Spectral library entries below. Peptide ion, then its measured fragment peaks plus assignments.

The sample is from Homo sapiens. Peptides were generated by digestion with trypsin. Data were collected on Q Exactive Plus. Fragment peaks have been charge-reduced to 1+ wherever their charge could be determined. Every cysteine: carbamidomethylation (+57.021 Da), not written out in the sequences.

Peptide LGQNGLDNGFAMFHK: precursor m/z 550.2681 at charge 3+
101.071 34 Imm-Q
110.071 27 Imm-H
120.081 100 Imm-F
129.102 23 y1-18
133.086 7
136.076 8
143.118 29 a2
147.113 32 y1
158.710 15
159.077 7
159.091 8
171.113 36 b2
175.119 9
183.112 7
185.165 53
186.088 11
187.144 7
213.160 34
215.138 11
228.133 7
239.096 19
275.208 12
284.172 26 y2
285.159 11
390.694 8 y6^2
409.627 10
431.240 18 y3
435.203 11
461.236 12
515.805 8
524.320 16
538.298 8
562.283 59 y4
598.822 35
605.309 17
618.796 10 y11^2
624.837 9
633.319 77 y5
634.867 18
648.324 11
654.328 18
660.355 24
663.345 19
667.301 16 y12-17^2
675.362 8
676.317 12
731.329 16 y13-17^2
746.405 13
761.409 8
768.353 20 y14^2
780.385 22 y6
789.358 7
831.410 39
837.402 32 y7
880.419 8
898.465 11
951.449 19 y8
973.476 8
1066.467 24
1066.476 13 y9
1149.598 50
1438.763 92
1518.686 14 y14-17
1629.860 89
Conf.: 99%

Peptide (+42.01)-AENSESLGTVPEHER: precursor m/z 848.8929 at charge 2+
102.055 3 Imm-E
114.055 2 b1
120.968 1
145.841 1
152.499 2
158.541 1
158.596 8
175.118 7 y1
190.617 2
243.097 8 b2
285.119 3
304.162 3 y2
312.117 2
316.007 2
357.140 14 b3
403.181 2
409.375 2
409.422 2
416.176 2 a4
426.161 13 b4-18
440.393 2
441.218 9 y3
444.171 15 b4
449.295 1
453.085 1
526.653 1
534.746 4
555.198 12 b5-18
555.278 1
573.209 6 b5
624.223 2
627.629 2
634.406 3
642.240 18 b6-18
660.244 9 b6
667.315 100 y5
727.839 5 y13^2
755.318 18 b7-18
766.378 12 y6
773.330 2 b7
792.351 3
839.886 16 parent-18^2
840.369 14 parent-17^2
867.419 15 y7
888.906 2
913.379 2 b9-18
924.450 71 y8
1012.458 4 b10-18
1037.529 18 y9
1058.478 5
1072.948 3
1124.568 26 y10
1125.557 8
1245.508 2
1253.591 12 y11
1280.516 4
1340.640 3 y12
1394.628 3
1660.734 15
Conf.: 99%

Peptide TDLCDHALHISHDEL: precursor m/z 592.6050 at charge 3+
101.071 7
102.055 11 Imm-E
110.072 41 Imm-H
120.081 7
129.066 10
129.102 11
136.076 13
145.097 4
147.112 4
158.663 4
171.076 25
175.119 6
189.087 30 a2
197.128 6
199.180 8
201.124 13 IS internal
215.139 4
217.082 61 b2
223.155 6 LH-28 internal
225.098 5 SH internal
229.100 7
229.118 10 DL internal
239.095 9
243.133 15 y2-18
245.076 10 DE internal
251.150 13 LH internal
253.093 7 DH internal
285.008 12
299.061 12
355.069 79
478.775 15
479.265 15
499.891 7
513.232 13 y4
516.223 7
532.234 8 b9^2
542.902 7
583.780 4
586.298 15 y10^2
600.261 17 y5
643.809 13 y11^2
707.807 5
713.345 17 y6
732.359 20
771.359 7 y13-18^2
781.360 8
821.461 12
844.436 15
850.404 10 y7
934.526 13
957.512 12
1183.630 65
1186.508 16
1299.582 27
1315.545 21
1428.633 58 y12-18
1446.640 65 y12
1515.662 45 b13
1543.660 7
1559.728 100 y13
1644.708 38 b14
1674.755 31 y14
1757.788 13
1775.793 67 parent
Conf.: 99%

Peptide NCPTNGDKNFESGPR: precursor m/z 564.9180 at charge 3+
115.050 2
120.081 2 Imm-F
129.103 2
132.077 22
158.092 1 y1-17
175.119 3 y1
247.087 3 a2
258.054 2 b2-17
275.081 11 b2
416.224 4 y4
473.259 3
500.283 100
516.306 3
521.229 1
526.904 1 y14^3
545.266 6 y5
553.766 2 y10^2
635.182 1
657.300 1
657.796 1
666.303 2
692.334 5 y6
806.381 3 y7
1056.565 2
1106.517 2 y10
1129.561 49
1220.560 7 y11
1303.600 2 y12-18
1321.609 10 y12
1401.644 10 y13-17
1418.666 81 y13
1497.675 4
Conf.: 99%